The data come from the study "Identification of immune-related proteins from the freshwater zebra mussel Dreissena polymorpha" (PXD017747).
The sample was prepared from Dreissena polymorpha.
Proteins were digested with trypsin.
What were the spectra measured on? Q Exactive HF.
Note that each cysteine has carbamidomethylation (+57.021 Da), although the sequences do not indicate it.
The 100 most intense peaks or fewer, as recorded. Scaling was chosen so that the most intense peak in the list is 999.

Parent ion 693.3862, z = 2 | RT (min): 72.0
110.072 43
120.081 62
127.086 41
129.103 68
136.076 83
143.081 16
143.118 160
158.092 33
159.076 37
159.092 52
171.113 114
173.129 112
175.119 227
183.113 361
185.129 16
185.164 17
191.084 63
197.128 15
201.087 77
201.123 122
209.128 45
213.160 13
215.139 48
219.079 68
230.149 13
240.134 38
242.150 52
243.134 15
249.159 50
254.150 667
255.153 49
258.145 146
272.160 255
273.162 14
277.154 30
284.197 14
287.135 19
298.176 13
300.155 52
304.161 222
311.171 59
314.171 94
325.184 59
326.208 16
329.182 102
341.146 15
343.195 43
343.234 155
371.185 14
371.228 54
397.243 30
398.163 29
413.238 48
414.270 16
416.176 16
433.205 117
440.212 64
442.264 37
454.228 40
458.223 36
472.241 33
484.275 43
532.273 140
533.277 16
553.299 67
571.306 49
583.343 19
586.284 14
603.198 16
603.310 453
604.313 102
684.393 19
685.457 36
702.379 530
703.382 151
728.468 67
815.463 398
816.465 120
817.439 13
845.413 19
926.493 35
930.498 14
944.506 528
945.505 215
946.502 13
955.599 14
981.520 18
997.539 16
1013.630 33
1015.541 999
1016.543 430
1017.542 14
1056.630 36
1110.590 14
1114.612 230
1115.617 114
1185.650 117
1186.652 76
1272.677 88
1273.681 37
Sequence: LSAVAELVAVEER
Conf.: confident
Alternative assignments: -
Modifications: none; Formula: C60H104N16O21; Theoretical neutral mass: 1384.7562 Da; Precursor mass error: +1.2 ppm; Backbone bonds with an ion: 12 of 12; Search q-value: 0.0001; Protein: Fibrinogen C-terminal domain-containing protein (DPMN_177875, A0A9D4IJD2); Position in protein: 45-57; Precursor neutral mass: 1384.758 Da
Assignments: int AV-28 = 143.118; y(1)-17 = 158.092; int SA = 159.076; int AV = 171.113; a(2) = 173.129; y(1) = 175.119; b(2)-18 = 183.113; int LV-28 = 185.164; int AE = 201.087; b(2) = 201.123; int LV = 213.160; int EL-28 = 215.139; int SAV-18 = 240.134; int AVA = 242.150; int EL = 243.134; b(3)-18 = 254.150; b(3)-18 13C = 255.153; int SAV = 258.145; b(3) = 272.160; b(3) 13C = 273.162; int LVA = 284.197; y(2)-17 = 287.135; int VAE = 300.155; y(2) = 304.161; int AEL = 314.171; int SAVA = 329.182; a(4) = 343.234; b(4) = 371.228; int VAEL = 413.238; a(5) = 414.270; y(3)-17 = 416.176; y(3) = 433.205; b(5) = 442.264; y(4) = 532.273; y(4) 13C = 533.277; b(6)-18 = 553.299; b(6) = 571.306; y(5)-17 = 586.284; y(5) = 603.310; y(5) 13C = 604.313; b(7) = 684.393; y(6) = 702.379; y(6) 13C = 703.382; y(7) = 815.463; y(7) 13C = 816.465; y(8)-18 = 926.493; y(8) = 944.506; y(8) 13C = 945.505; y(8) 13C2 = 946.502; y(9)-18 = 997.539; y(9) = 1015.541; y(9) 13C = 1016.543; y(9) 13C2 = 1017.542; y(10) = 1114.612; y(10) 13C = 1115.617; y(11) = 1185.650; y(11) 13C = 1186.652; y(12) = 1272.677; y(12) 13C = 1273.681